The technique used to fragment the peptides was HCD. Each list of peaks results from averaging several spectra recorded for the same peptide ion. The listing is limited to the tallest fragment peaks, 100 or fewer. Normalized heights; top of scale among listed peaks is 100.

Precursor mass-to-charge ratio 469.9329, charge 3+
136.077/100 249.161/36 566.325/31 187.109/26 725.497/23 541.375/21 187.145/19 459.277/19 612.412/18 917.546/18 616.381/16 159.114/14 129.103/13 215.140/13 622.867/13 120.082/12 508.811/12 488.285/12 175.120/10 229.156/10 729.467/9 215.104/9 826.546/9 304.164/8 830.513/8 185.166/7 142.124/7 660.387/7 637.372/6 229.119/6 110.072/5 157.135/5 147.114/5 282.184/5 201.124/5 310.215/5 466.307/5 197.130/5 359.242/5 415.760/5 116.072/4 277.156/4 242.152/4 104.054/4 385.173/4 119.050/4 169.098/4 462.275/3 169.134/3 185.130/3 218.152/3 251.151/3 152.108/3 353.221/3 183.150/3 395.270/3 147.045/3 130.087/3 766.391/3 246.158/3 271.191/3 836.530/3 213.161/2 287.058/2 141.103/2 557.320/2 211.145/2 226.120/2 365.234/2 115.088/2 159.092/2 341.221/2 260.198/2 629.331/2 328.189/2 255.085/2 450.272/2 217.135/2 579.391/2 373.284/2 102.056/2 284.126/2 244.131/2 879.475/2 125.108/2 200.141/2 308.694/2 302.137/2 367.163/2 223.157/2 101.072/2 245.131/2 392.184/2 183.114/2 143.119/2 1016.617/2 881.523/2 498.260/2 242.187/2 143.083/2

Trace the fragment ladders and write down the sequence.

Precursor m/z 469.9329 at 3+ works out to 1406.777 Da neutral mass.

y ions: C-terminus first, starting mass water plus a proton (19.018):
y1 175.120: +156.102 = R
y2 246.158: +71.038 = A
y3 359.242: +113.084 = L/I
y4 488.285: +129.043 = E
y5 616.381: +128.096 = K
y6 729.467: +113.086 = L/I
y7 830.513: +101.046 = T
y8 917.546: +87.033 = S
y9 1016.617: +99.071 = V
Delta mass, final y ion to intact peptide (MH+): 391.17 = a gap that this step does not resolve

In the b series, reading runs from the N-terminus and begins at a proton (1.007):
b2 277.156: +276.149 = tentatively L/I + Y, order unknown
b3 392.184: +115.028 = D

Reading, N- to C-terminus: <gap 276.149>DVSTLKELAR (unresolved stretches are given as masses). L stands for leucine or isoleucine, which have the same mass.

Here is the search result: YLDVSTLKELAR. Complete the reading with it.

YL accounts for the 276.149 gap (calc. 276.147).
The peptide's calculated mass is 1406.777 Da.

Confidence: near certain
Explained peaks: 175.120 y1 | 246.158 y2 | 359.242 y3 | 488.285 y4 | 616.381 y5 | 308.694 y5++ | 729.467 y6 | 365.234 y6++ | 830.513 y7 | 415.760 y7++ | 917.546 y8 | 459.277 y8++ | 1016.617 y9 | 508.811 y9++ | 566.325 y10++ | 622.867 y11++ | 277.156 b2 | 392.184 b3 | 450.272 y8-H2O++ | 557.320 y10-H2O++ | 249.161 a2 | 157.135 int. LA-CO | 159.114 int. VS-CO | 169.098 int. VS-H2O | 185.130 int. LA | 187.109 int. VS | 187.145 int. TL-CO | 197.130 int. TL-H2O | 201.124 int. LD-CO | 215.104 int. DV | 215.140 int. TL | 229.119 int. LD | 242.187 int. LK | 284.126 int. DVS-H2O | 302.137 int. DVS | 328.189 int. LDV | 102.056 E immonium | 136.077 Y immonium